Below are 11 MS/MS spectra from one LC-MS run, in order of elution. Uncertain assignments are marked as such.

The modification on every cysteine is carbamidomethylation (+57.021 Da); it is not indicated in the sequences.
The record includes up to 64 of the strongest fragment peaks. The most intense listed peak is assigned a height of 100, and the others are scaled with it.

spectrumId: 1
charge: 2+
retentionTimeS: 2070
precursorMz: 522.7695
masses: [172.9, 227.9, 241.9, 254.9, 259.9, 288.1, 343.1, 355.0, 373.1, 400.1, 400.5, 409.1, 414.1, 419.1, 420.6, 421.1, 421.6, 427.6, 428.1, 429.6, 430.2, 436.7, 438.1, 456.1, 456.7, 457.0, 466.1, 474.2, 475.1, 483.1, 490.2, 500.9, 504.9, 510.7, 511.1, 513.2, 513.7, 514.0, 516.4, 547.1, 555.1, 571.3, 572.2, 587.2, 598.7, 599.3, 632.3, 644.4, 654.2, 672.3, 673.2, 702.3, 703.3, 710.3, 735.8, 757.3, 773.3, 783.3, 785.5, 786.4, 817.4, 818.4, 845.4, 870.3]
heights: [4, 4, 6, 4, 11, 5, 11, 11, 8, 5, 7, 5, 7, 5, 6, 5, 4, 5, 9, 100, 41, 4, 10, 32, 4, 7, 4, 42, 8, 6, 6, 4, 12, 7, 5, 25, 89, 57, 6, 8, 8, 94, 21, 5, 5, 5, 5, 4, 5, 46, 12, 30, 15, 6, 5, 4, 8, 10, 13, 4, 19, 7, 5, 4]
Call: DGSLTPGEIR (0.90)
Molecular formula: C43H73N13O17
Calculated monoisotopic mass: 1043.5247 Da
Observed mass: 1043.524 Da
Order not fixed by the main ion series: D1-G2, P6-E8
Fragment matches:
259.9 b3
288.1 y2
355.0 b4-H2O
373.1 b4
436.7 y8²⁺
474.2 b5 or y4
513.7 parent-H2O²⁺
571.3 y5
572.2 y5 13C
672.3 y6
673.2 y6 13C
757.3 b8
785.5 y7
786.4 y7 13C
870.3 b9

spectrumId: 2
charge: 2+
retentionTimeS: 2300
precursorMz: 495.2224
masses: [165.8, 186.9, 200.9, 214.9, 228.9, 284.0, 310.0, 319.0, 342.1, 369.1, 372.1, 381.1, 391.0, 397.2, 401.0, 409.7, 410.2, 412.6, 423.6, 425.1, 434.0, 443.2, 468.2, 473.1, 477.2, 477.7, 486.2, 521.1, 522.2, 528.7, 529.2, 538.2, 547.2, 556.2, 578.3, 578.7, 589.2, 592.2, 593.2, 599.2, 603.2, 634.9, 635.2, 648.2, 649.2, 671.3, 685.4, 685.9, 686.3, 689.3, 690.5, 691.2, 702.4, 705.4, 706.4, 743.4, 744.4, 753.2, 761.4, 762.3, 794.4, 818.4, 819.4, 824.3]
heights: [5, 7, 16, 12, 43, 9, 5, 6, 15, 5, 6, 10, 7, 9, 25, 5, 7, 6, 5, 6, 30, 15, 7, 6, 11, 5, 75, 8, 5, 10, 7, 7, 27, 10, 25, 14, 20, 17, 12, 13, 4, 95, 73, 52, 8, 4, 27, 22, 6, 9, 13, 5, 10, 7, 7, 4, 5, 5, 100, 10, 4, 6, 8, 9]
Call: none found
Observed mass: 988.430 Da

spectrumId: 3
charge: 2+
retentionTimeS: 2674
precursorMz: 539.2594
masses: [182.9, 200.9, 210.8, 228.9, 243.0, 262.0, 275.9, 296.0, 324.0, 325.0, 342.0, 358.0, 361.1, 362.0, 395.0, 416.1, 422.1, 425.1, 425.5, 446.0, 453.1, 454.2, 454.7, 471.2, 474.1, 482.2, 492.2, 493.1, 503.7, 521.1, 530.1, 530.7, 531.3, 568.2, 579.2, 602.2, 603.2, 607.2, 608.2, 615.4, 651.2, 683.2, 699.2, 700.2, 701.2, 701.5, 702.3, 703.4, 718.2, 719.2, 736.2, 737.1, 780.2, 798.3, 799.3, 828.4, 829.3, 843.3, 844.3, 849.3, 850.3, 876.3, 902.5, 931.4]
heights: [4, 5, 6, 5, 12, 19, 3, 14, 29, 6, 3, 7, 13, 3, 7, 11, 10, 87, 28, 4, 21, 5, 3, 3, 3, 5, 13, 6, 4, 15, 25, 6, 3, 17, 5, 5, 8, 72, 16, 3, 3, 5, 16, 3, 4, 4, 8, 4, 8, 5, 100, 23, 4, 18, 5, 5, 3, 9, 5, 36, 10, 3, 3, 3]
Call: EVIEDMVDK (0.99)
Molecular formula: C45H76N10O18S
Calculated monoisotopic mass: 1076.5060 Da
Observed mass: 1076.504 Da
Order not fixed by the main ion series: E1-V2, D8-K9
Fragment matches:
262.0 y2
324.0 b3-H2O
342.0 b3
361.1 y3
362.0 y3 13C
416.1 y7-H2O²⁺
425.1 y7²⁺
453.1 b4-H2O
454.2 b4-H2O 13C
471.2 b4
474.1 y4-H2O
492.2 y4
493.1 y4 13C
530.1 parent-H2O²⁺
568.2 b5-H2O
607.2 y5
608.2 y5 13C
699.2 b6-H2O
700.2 b6-H2O 13C
718.2 y6-H2O
736.2 y6
737.1 y6 13C
798.3 b7-H2O
799.3 b7-H2O 13C
849.3 y7
850.3 y7 13C

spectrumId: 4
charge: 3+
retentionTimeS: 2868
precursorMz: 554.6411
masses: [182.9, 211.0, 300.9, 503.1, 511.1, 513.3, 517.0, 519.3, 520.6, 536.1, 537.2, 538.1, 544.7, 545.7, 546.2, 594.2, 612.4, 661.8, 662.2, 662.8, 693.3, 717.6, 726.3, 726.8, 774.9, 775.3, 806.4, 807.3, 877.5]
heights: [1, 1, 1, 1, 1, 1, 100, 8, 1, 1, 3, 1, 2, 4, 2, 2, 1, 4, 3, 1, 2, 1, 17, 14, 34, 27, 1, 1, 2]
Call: no confident match
Observed mass: 1660.901 Da

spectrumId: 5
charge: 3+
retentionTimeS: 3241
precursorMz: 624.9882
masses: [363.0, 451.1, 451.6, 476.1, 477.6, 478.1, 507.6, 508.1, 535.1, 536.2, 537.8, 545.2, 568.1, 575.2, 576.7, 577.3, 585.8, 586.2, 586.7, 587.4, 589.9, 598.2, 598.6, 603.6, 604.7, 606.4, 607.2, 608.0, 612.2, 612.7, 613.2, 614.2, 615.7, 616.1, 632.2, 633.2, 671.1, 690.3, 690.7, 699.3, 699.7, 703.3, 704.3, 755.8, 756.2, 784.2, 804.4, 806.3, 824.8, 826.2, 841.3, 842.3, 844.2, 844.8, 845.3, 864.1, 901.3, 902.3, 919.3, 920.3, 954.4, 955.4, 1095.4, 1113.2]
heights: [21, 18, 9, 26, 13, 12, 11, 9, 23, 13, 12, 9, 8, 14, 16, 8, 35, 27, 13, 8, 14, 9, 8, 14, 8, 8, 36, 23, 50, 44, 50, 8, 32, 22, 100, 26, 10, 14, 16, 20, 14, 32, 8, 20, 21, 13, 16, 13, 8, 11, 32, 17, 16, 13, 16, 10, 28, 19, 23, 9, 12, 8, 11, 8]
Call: KPNTDDLGLDTAGVITDK (0.99)
Molecular formula: C79H133N21O31
Calculated monoisotopic mass: 1871.9476 Da
Protein: FAD-containing oxidoreductase (HLI17_01745, A0A7Y2R0K2)
Observed mass: 1871.943 Da
Order not fixed by the main ion series: K1-P2, N3-D6, D17-K18
Fragment matches:
363.0 y3
476.1 y4
477.6 b9²⁺
535.1 b10²⁺
545.2 y11²⁺
575.2 y5
585.8 b11²⁺
612.2 b12-H2O²⁺
632.2 y6
633.2 y6 13C
671.1 b6
690.3 b14-H2O²⁺
699.3 b14²⁺
703.3 y7
704.3 y7 13C
755.8 b15²⁺
784.2 b7
804.4 y8
806.3 b16²⁺
824.8 y16²⁺
841.3 b8
842.3 b8 13C
864.1 b17²⁺ or y17-H2O²⁺
919.3 y9
920.3 y9 13C
954.4 b9
955.4 b9 13C

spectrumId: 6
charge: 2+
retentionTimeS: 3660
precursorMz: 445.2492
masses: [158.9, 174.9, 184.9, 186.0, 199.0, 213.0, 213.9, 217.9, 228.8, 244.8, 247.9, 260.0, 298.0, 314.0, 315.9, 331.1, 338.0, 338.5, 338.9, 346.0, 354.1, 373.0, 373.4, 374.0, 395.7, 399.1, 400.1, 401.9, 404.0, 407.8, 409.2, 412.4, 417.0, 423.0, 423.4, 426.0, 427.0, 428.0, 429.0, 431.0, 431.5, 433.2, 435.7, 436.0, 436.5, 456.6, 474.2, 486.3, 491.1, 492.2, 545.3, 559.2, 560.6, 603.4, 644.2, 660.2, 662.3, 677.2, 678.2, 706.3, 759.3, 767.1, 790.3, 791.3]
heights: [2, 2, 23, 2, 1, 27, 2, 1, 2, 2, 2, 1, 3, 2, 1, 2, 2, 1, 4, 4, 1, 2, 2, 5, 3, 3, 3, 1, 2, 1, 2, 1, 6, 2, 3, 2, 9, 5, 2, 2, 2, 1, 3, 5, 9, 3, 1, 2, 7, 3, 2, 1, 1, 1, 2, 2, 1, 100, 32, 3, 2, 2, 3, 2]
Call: VLWSWAK (0.70)
Observed mass: 888.484 Da
Fragment matches:
184.9 a2
213.0 b2
395.7 y6²⁺
399.1 b3
436.5 parent-H2O²⁺
491.1 y4
492.2 y4 13C
644.2 a5
677.2 y5
678.2 y5 13C
790.3 y6
791.3 y6 13C

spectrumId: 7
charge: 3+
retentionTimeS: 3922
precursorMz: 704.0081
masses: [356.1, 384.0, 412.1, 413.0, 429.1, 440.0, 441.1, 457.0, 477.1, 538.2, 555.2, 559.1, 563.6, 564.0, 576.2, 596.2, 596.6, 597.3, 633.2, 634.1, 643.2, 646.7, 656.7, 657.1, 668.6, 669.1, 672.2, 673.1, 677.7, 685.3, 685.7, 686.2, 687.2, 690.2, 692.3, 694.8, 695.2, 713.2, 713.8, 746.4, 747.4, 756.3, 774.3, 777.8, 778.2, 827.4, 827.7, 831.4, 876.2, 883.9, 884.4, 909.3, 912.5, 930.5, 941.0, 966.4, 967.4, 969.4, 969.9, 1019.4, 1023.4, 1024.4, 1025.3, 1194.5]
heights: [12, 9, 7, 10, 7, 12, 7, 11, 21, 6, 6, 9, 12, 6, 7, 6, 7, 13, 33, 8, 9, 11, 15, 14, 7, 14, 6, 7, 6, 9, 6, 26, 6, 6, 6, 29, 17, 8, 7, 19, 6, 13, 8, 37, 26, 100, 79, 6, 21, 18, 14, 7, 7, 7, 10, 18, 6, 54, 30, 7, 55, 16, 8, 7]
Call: ATGNIVEIWGGMGTQPAHDR (0.99)
Molecular formula: C90H140N28O29S
Calculated monoisotopic mass: 2109.0062 Da
Protein: Substrate-binding domain-containing protein (HFO42_17710, A0AAJ1A9R9)
Observed mass: 2109.002 Da
Order not fixed by the main ion series: A1-T2, G10-G13, Q15-R20
Fragment matches:
413.0 y7²⁺
457.0 b5
563.6 y11²⁺
656.7 y12²⁺
685.3 b7
694.8 b14²⁺
713.2 y13²⁺
777.8 y14²⁺
827.4 y15²⁺
883.9 y16²⁺
941.0 y17²⁺
966.4 b9-H2O
969.4 y18²⁺

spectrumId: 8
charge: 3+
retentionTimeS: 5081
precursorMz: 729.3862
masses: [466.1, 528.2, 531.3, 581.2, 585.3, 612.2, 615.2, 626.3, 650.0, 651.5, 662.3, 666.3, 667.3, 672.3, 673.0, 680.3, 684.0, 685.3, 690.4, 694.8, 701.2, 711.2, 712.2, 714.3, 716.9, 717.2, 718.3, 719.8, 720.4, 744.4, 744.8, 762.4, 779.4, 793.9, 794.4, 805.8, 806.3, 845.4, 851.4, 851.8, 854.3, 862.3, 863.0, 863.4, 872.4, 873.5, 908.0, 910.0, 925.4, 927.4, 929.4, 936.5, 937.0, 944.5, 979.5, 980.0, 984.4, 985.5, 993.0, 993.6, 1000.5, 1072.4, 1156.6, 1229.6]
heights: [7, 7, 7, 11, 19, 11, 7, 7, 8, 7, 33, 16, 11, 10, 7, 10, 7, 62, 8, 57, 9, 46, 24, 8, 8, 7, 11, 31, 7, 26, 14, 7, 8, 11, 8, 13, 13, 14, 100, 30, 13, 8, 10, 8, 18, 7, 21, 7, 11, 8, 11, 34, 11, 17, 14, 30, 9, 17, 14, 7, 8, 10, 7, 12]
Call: none found
Observed mass: 2185.137 Da

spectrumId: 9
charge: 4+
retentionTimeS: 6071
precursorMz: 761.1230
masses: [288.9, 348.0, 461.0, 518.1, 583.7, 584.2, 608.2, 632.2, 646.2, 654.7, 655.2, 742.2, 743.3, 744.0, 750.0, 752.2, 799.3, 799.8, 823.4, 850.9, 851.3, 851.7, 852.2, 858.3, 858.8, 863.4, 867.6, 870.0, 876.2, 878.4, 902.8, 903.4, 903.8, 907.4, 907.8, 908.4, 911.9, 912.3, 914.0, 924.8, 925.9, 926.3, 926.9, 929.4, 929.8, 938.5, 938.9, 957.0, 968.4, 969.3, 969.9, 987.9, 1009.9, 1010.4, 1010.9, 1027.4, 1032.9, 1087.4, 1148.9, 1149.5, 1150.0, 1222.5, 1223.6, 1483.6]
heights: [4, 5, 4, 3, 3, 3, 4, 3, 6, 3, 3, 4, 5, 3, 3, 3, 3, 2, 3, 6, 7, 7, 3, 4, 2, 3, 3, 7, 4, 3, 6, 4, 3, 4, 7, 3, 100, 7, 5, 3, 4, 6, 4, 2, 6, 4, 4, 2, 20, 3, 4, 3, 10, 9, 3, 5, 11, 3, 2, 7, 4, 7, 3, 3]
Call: THALDLVDAMVAAADDKISDEDVQTIER (0.90)
Molecular formula: C127H209N35O49S
Calculated monoisotopic mass: 3040.4659 Da
Observed mass: 3040.463 Da
Order not fixed by the main ion series: T1-A3, L4-V11, A14-Q24, T25-R28
Fragment matches:
518.1 y4
867.6 y15²⁺
911.9 y25³⁺
938.5 y17²⁺

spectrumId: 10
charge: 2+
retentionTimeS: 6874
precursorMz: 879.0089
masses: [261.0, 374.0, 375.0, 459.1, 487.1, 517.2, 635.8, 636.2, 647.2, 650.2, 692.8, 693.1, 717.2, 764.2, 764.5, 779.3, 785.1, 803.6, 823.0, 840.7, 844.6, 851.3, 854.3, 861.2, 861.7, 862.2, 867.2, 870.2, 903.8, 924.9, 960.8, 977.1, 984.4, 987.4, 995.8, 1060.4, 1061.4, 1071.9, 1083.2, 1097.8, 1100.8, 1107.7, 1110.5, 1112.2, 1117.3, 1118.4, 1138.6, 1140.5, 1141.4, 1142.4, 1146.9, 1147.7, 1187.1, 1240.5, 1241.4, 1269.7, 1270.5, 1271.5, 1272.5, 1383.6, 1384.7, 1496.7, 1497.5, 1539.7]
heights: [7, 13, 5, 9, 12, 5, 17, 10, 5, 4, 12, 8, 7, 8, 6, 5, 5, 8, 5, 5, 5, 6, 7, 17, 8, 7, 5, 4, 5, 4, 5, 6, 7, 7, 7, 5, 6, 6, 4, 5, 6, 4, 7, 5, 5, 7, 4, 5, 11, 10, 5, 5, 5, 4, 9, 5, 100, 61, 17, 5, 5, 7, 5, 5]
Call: not identified
Observed mass: 1756.003 Da

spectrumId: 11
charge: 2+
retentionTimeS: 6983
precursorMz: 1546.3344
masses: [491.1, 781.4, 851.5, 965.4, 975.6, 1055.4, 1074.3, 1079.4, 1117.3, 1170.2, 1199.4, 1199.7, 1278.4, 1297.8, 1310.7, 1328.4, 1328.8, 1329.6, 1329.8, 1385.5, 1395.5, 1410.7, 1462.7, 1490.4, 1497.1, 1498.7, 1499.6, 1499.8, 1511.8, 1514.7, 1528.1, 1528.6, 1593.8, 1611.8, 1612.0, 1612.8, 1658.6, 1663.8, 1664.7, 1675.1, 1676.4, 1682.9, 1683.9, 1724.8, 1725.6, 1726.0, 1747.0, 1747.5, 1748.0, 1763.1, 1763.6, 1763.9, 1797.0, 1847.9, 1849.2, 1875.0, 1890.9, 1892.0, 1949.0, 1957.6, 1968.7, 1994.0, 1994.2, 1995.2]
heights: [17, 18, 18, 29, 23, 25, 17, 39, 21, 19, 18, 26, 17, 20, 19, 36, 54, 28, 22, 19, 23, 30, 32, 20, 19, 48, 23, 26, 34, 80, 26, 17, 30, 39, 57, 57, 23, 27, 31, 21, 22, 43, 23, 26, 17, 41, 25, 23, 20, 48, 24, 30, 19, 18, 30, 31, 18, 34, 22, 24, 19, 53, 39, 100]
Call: ALSPEGILAMDPTAIIAVEGSGPQEALTVLK (0.90)
Molecular formula: C137H231N33O45S
Calculated monoisotopic mass: 3090.6523 Da
Protein: Hemin ABC transporter substrate-binding protein (B5P46_27630, A0A4Q1TL92)
Observed mass: 3090.654 Da
Order not fixed by the main ion series: A1-S3, P4-E5, G6-L8, A9-D11, P12-A14, G20-S21, G22-K31
Fragment matches:
781.4 b8
965.4 b10-H2O
1055.4 y10
1199.7 y12
1278.4 b13-H2O
1297.8 y26²⁺
1310.7 y13-H2O
1328.8 y13
1329.6 y13 13C
1410.7 y28²⁺
1462.7 b15-H2O
1498.7 y15
1499.6 y15 13C
1593.8 b16
1612.0 y16
1612.8 y16 13C
1664.7 b17
1724.8 y17
1725.6 y17 13C
1875.0 b19-H2O
1994.0 y20

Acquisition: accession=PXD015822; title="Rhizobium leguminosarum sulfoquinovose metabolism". The sample was obtained from Rhizobium cf. leguminosarum. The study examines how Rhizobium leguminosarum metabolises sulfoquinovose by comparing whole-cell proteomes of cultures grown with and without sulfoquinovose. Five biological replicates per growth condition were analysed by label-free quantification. Recorded for this sample: material: whole cell lysate; treatment: sulfoquinovose. Cleaved with trypsin. Fragmentation: CID; instrument: LTQ Orbitrap Elite. Fragment masses are of low resolution, good to about 0.5 m/z.